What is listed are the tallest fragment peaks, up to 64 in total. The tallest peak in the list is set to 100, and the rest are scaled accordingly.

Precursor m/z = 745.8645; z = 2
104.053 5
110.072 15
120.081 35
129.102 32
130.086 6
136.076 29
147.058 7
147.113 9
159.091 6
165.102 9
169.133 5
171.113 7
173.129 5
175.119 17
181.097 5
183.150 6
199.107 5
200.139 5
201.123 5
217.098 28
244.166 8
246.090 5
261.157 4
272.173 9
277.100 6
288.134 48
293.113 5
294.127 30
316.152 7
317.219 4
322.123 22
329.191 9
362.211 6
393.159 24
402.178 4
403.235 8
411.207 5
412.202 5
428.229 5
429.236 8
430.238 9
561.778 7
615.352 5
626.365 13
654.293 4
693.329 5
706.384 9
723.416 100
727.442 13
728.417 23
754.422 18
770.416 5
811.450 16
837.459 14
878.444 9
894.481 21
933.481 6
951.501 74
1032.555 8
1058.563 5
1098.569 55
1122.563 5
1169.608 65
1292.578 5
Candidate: FC[+71.0371]AFGGNPPVTGPR [99%]
PTMs: propionamide on C2
Monoisotopic mass: 1489.7136 Da
Backbone bonds with an ion: 11 of 13
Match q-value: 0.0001
Taxon: Homo sapiens
Precursor neutral mass: 1489.714 Da
Residues whose order the peaks leave open: F1-C2, P9-V10
Labelled peaks:
ion	m/z
y1	175.119
y2	272.173
y3	329.191
y4	430.238
y6	626.365
y7	723.416
y7^2+	362.211
y8	837.459
y9	894.481
y10	951.501
y11	1098.569
y12	1169.608
b2	322.123
b3	393.159
y7-17	706.384
a2	294.127
int. VT-28	173.129
int. VT	201.123
int. C[+71.0371]A	246.090
imm. F	120.081

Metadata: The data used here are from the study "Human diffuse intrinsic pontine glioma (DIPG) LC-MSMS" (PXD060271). The sample was sourced from Homo sapiens. The protein sample was treated with trypsin for digestion. MS2 spectra: HCD, acquired on Q Exactive HF.